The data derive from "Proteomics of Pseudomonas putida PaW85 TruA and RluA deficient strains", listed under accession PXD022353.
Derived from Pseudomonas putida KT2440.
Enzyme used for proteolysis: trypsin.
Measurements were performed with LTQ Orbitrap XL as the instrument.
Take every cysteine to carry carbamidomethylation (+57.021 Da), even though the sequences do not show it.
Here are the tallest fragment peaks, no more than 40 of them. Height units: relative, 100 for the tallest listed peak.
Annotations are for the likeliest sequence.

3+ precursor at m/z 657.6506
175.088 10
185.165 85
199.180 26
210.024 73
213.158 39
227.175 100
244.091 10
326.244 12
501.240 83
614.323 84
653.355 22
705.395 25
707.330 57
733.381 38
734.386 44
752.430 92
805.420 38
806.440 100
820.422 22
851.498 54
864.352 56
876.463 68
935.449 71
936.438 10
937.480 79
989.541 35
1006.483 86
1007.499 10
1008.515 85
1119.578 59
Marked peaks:
705.40	y6
806.44	y7 +T
937.48	y8 +M
1008.52	y9 +A
864.35	b7
Putative peptide: FWDTAQDVAMTCLTLAK (90%)
Formula: C87H135N21O27S2 | Bonds covered: 5 of 16 | Observed mass: 1969.930 Da
Probably mixed in: LLVLAALNLCSK (2+, m/z 657.89): b2 227.18, b3 326.24, y6 734.39, y7 805.42, y9 989.54